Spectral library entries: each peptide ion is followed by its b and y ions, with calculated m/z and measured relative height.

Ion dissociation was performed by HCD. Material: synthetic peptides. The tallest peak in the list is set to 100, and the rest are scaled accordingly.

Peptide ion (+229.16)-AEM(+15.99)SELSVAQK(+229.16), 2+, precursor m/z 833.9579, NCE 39
301.2073 66 b1+
376.2757 85 y1+
430.2499 84 b2+
504.3343 55 y2+
575.3714 100 y3+
577.2853 7 b3+
664.3173 6 b4+
674.4398 36 y4+
761.4719 63 y5+
793.3599 10 b5+
874.5559 25 y6+
906.4440 8 b6+
993.4760 6 b7+
1003.5985 21 y7+
1090.6306 17 y8+
1092.5444 4 b8+
1291.6401 3 b10+

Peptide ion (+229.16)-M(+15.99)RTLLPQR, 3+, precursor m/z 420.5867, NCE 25
175.1190 67 y1+
400.2303 100 y3+
430.7649 33 b5++
543.3206 33 b7++

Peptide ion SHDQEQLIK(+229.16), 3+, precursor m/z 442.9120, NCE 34
225.0982 21 b2+
245.1835 2 y2++
299.1168 3 b5++
340.1252 11 b3+
363.1461 1 b6++
376.2757 100 y1+
468.1837 17 b4+
489.3598 62 y2+
597.2263 22 b5+
602.4438 14 y3+
725.2849 15 b6+
838.3690 2 b7+

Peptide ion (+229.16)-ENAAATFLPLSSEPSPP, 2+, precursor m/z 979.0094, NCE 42
116.0706 12 y1+
213.1234 100 y2+
300.1554 4 y3+
359.2128 6 b1+
397.2082 2 y4+
473.2557 9 b2+
544.2928 15 b3+
615.3300 24 b4+
686.3671 23 b5+
787.4147 27 b6+
934.4832 16 b7+
1047.5673 9 b8+

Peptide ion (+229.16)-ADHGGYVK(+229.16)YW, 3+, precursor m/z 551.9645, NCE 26
205.0972 9 y1+
277.1502 20 b3++
305.6609 22 b4++
334.1717 49 b5++
368.1605 22 y2+
415.7034 84 b6++
465.2375 29 b7++
551.3002 51 y7++
553.2932 25 b3+
610.3146 4 b4+
643.8665 73 b8++
667.3361 11 b5+
725.4184 100 y3+
824.4868 40 y4+
830.3994 13 b6+
929.4678 4 b7+
987.5501 9 y5+
1044.5715 11 y6+
1101.5930 9 y7+

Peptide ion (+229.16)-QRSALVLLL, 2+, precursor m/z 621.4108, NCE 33
132.1019 3 y1+
245.1860 17 y2+
336.7032 2 b4++
358.2700 1 y3+
393.2452 7 b5++
442.7794 37 b6++
499.3214 100 b7++
555.8635 78 b8++
785.4831 5 b5+
884.5515 15 b6+
997.6356 20 b7+
1110.7196 2 b8+

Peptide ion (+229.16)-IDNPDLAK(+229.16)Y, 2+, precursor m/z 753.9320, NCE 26
343.2543 28 b1+
458.2812 100 b2+
539.3391 15 y2+
572.3242 54 b3+
610.3762 19 y3+
663.3951 86 b8++
723.4603 77 y4+
784.4039 81 b5+
838.4872 6 y5+
897.4879 13 b6+
935.5400 61 y6+
968.5250 14 b7+
1049.5829 91 y7+
1164.6099 43 y8+

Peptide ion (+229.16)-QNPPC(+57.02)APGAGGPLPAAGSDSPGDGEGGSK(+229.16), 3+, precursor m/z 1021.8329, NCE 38
358.2288 27 b1+
376.2757 24 y1+
463.3078 14 y2+
472.2717 82 b2+
516.7616 42 y9++
520.3292 17 y3+
560.2776 4 y10++
569.3245 16 b3+
577.3507 60 y4+
706.3933 13 y5+
725.3364 3 y14++
763.4147 83 y6+
809.3813 18 y16++
826.4079 34 b5+
878.4417 16 y7+
897.4450 100 b6+
935.4631 17 y8+
1032.5159 57 y9+
1051.5193 7 b8+
1119.5480 27 y10+
1122.5564 13 b9+
1179.5778 9 b10+
1234.5750 6 y11+
1236.5992 32 b11+
1321.6069 5 y12+
1378.6284 12 y13+
1446.7361 8 b13+
1449.6655 6 y14+
1617.7554 10 y16+

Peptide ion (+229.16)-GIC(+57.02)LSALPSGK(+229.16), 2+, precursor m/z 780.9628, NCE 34
287.1917 15 b1+
376.2757 8 y1+
400.2757 19 b2+
433.2972 10 y2+
520.3292 4 y3+
560.3064 21 b3+
617.3820 100 y4+
673.3904 14 b4+
730.4661 16 y5+
760.4225 19 b5+
801.5032 10 y6+
831.4596 32 b6+
888.5352 12 y7+
944.5436 30 b7+
1001.6193 4 y8+
1128.6284 1 b9+
1161.6499 5 y9+

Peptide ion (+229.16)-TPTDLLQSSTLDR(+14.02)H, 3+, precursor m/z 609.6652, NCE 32
156.0768 13 y1+
277.6559 1 y4++
326.1935 19 y2+
328.1797 3 y5++
331.2179 17 b1+
371.6957 3 y6++
415.2118 6 y7++
441.2205 13 y3+
479.2411 4 y8++
529.3184 3 b3+
535.7831 3 y9++
554.3045 15 y4+
644.3453 100 b4+
655.3522 16 y5+
742.3842 20 y6+
757.4293 87 b5+
829.4163 43 y7+
870.5134 26 b6+
957.4749 15 y8+
998.5720 2 b7+
1070.5588 2 y9+

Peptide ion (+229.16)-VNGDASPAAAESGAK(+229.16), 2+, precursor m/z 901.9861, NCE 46
329.2386 39 b1+
376.2757 30 y1+
443.2816 21 b2+
447.3128 10 y2+
500.3030 8 b3+
504.3343 15 y3+
591.3663 23 y4+
615.3300 100 b4+
686.3671 22 b5+
720.4089 7 y5+
773.3991 21 b6+
791.4460 7 y6+
862.4832 6 y7+
870.4518 2 b7+
933.5203 2 y8+
941.4890 8 b8+
1012.5261 5 b9+
1030.5730 5 y9+
1083.5632 2 b10+
1117.6051 1 y10+

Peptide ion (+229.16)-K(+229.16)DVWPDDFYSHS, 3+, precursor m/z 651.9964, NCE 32
243.1088 32 y2+
294.2177 2 b1++
330.1408 13 y3+
351.7312 44 b2++
401.2654 16 b3++
484.1932 1 y8++
493.2041 3 y4+
494.3050 31 b4++
542.8314 2 b5++
587.4281 2 b1+
600.3448 20 b6++
657.8583 100 b7++
702.4550 5 b2+
731.3926 53 b8++
755.2995 3 y6+
801.5234 6 b3+
812.9242 26 b9++
856.4402 18 b10++
967.3792 6 y8+
987.6028 8 b4+